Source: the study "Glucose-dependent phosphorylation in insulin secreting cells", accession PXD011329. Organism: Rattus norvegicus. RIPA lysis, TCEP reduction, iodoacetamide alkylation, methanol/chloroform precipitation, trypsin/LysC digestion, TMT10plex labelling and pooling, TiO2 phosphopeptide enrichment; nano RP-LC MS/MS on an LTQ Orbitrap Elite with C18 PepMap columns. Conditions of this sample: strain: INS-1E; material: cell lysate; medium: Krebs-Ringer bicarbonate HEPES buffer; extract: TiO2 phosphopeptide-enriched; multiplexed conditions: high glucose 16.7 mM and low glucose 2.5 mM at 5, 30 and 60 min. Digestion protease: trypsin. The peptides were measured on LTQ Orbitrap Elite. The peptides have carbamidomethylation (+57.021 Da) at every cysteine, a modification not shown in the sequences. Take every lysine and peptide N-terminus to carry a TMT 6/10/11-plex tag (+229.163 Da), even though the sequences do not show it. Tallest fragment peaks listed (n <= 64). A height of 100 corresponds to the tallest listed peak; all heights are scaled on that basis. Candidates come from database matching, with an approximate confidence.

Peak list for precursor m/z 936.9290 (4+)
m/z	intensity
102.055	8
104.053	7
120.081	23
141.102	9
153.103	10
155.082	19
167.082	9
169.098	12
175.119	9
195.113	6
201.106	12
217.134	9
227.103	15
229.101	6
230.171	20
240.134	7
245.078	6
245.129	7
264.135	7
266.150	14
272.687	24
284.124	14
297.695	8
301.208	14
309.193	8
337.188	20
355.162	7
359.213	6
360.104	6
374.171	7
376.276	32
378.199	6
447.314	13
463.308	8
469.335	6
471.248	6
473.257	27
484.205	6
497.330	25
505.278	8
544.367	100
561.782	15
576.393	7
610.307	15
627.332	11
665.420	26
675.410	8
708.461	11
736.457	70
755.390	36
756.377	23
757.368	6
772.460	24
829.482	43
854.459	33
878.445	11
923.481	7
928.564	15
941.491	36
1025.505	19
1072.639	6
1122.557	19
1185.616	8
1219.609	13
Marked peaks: 376.276: y1, 447.314: y2, 544.367: y3, 272.687: y3(2+), 675.410: y4, 772.460: y5, 829.482: y6, 359.213: b1, 473.257: b2, 627.332: b4, 755.390: b5, 854.459: b6, 941.491: b7, 1185.616: b9, 610.307: b4-NH3, 923.481: b7-H2O, 141.102: int PA-CO, 155.082: int PG, 169.098: int PA, 201.106: int PM-CO, 217.134: int PF-CO, 229.101: int PM, 245.078: int ED, 245.129: int PF, 360.104: int DED, 102.055: immonium E, 104.053: immonium M, 120.081: immonium F, 230.171: cleaved tag
First choice: ENPGQVSPFFNS(ph)EEAESGEDEDIVGPMPAK, 50%; or ENPGQVSPFFNSEEAES(ph)GEDEDIVGPMPAK, 40%
Too few site-determining ions to place the modification firmly.
Precursor neutral mass: 3743.687 Da